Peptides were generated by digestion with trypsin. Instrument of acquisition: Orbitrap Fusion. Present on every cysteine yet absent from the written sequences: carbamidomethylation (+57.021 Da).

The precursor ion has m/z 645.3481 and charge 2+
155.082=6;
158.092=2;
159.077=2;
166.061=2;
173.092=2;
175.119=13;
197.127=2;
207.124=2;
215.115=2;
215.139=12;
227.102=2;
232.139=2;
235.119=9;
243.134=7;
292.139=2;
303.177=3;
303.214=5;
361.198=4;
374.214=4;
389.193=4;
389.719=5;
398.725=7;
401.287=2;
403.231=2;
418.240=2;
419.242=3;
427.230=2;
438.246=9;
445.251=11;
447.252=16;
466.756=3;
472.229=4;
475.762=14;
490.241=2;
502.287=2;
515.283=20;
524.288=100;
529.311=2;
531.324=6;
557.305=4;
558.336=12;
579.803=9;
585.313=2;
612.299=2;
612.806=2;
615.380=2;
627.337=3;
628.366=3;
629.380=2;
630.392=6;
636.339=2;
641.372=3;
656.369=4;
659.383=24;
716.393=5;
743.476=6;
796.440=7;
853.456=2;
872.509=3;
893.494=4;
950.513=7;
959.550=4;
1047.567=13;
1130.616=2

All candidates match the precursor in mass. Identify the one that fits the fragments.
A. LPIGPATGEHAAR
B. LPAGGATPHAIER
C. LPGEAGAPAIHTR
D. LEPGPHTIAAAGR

LEPGPHTIAAAGR (D). The number of matched b and y ions is 1 for A, 1 for B, 3 for C and 16 for D.

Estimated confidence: 0.99
Labelled peaks:
m/z 155.082: int(PG)
m/z 158.092: y1-NH3
m/z 175.119: y1
m/z 207.124: int(PH-CO)
m/z 215.115: y2-NH3
m/z 215.139: a2
m/z 227.102: int(EP)
m/z 232.139: y2
m/z 235.119: int(PH)
m/z 243.134: b2
m/z 292.139: int(GPH)
m/z 303.177: y3
m/z 374.214: y4
m/z 389.193: int(PGPH)
m/z 389.719: y8-H2O++
m/z 398.725: y8++
m/z 438.246: y9-H2O++
m/z 445.251: y5
m/z 447.252: y9++
m/z 466.756: y10-H2O++
m/z 475.762: y10++
m/z 490.241: int(PGPHT)
m/z 515.283: y11-H2O++
m/z 524.288: y11++
m/z 558.336: y6
m/z 579.803: y12-H2O++
m/z 636.339: parent-H2O++
m/z 641.372: y7-H2O
m/z 659.383: y7
m/z 796.440: y8
m/z 893.494: y9
m/z 950.513: y10
m/z 1047.567: y11
Another precursor seems to contribute: GTGNSELVLDRK, 2+, precursor 644.84. Ions: b2 159.077, y2 303.214, y3 418.240, y4 531.324, y5 630.392, y6 743.476, y8 959.550, y10 1130.616